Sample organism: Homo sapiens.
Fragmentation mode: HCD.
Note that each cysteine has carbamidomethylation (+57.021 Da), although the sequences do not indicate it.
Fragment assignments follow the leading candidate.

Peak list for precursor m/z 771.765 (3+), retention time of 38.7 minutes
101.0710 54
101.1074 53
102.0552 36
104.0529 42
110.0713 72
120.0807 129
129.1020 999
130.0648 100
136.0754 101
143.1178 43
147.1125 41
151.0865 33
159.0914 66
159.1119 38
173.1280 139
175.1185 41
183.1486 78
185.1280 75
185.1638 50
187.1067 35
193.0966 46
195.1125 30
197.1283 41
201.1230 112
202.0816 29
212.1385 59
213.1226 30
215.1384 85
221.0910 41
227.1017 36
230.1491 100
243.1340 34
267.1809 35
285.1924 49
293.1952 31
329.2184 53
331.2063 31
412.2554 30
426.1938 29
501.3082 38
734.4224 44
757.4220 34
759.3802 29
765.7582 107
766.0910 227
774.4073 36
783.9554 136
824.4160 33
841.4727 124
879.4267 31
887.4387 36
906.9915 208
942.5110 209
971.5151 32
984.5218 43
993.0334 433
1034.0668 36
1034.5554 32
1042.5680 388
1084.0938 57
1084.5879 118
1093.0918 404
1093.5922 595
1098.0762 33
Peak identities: y12 2+ at 734.4224, y13 2+ +V at 783.9554, y14 2+ +D at 841.4727, y15 2+ +M at 906.9915, y16 2+ +A at 942.5110, y17 2+ +T at 993.0334, y18 2+ +V at 1042.5680, y19 2+ +T at 1093.0918, b2 +KT at 230.1491, b3 +V at 329.2184, y17-NH3 2+ at 984.5218, y19-H2O 2+ at 1084.0938, y19-NH3 2+ at 1084.5879, b2-H2O at 212.1385, b2-NH3 at 213.1226, b4-H2O at 412.2554, a1 at 101.1074, precursor-H2O 3+ at 765.7582, precursor-NH3 3+ at 766.0910, internal TV-CO at 173.1280, internal AL at 185.1280, internal TL-H2O at 197.1283, internal TV at 201.1230, internal TL at 215.1384, imm. Q at 101.0710, imm. M at 104.0529, imm. Y at 136.0754, y19 2+ 13C at 1093.5922
Suggested sequence: KTVTAMDVVYALKRQGRTLY
Confidence in the match: strong
Elemental formula: C103H173N29O29S
Calculated monoisotopic mass: 2312.2675 Da
Matched intensity: 62%
Source protein: Histone H4 (H4C1, P62805)
Location: 80-99
Species: Homo sapiens
Measured neutral mass: 2312.273 Da
Stretches of unproven order: V9-Y20